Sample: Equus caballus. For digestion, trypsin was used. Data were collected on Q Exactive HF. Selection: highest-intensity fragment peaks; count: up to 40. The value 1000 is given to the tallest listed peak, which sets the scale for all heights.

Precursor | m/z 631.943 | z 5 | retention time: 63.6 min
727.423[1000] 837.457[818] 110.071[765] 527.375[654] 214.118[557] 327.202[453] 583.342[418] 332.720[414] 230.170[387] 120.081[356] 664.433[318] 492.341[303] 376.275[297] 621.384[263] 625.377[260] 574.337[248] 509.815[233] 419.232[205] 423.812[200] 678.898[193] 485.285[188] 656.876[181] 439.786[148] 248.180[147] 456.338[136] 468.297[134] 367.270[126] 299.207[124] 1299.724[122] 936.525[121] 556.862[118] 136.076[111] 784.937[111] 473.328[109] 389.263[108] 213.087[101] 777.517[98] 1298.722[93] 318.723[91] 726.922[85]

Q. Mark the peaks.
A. 376.275 -> y1 +K[TMT6plex], 367.270 -> y2^2+ +K[TMT6plex], 423.812 -> y3^2+ +L, 492.341 -> y4^2+ +H, 556.862 -> y5^2+ +E, 621.384 -> y6^2+ +E, 678.898 -> y7^2+ +D, 727.423 -> y8^2+ +P, 485.285 -> y8^3+, 784.937 -> y9^2+ +D, 456.338 -> b2 +[TMT6plex]-IL, 527.375 -> b3 +A, 664.433 -> b4 +H, 332.720 -> b4^2+, 777.517 -> b5 +L, 389.263 -> b5^2+, 439.786 -> b6^2+ +T, 468.297 -> b7^2+ +G, 583.342 -> b9^2+ +TE, 656.876 -> b10^2+ +F, 509.815 -> b8-18^2+, 574.337 -> b9-18^2+, 213.087 -> int DP, 110.071 -> imm(H), 120.081 -> imm(F), 230.170 -> whole tag

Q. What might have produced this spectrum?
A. [TMT6plex]-ILAHLTGTEFM[Oxidation]QDPDEEHLK[TMT6plex]K[TMT6plex] [confident, 99%]